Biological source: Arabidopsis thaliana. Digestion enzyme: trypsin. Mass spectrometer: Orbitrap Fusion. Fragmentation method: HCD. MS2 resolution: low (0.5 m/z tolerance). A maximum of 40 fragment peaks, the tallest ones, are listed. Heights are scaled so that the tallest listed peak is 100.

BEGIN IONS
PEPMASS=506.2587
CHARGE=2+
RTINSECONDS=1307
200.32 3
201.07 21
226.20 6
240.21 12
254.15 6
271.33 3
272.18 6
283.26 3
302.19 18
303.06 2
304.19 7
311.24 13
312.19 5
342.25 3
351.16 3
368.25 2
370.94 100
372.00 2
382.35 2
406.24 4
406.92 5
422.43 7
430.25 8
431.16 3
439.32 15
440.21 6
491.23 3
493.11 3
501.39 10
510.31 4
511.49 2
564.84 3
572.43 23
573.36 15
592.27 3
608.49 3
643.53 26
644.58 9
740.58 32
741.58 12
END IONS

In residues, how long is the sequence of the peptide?
It has 11 residues.

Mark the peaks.
y3 +PAD: 302.19
y4 +K: 430.25
y5 +A: 501.39
y6 +A: 572.43
y7 +A: 643.53
y8 +P: 740.58
y8++: 370.94
b2 +EA: 201.07
b3 +A: 272.18
b3-H2O: 254.15
b4-H2O: 351.16
y4 isotope: 431.16
y7 isotope: 644.58
y8 isotope: 741.58

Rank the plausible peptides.
EAAPAAAKPAD
Confidence: confident

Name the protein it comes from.
14-3-3-like protein GF14 chi (GRF1, P42643), residues 253 to 263 (shared; other genes: 2).

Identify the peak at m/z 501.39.
The identity of the m/z 501.39 peak is y5: the last 5 residues (AKPAD), charge 1+.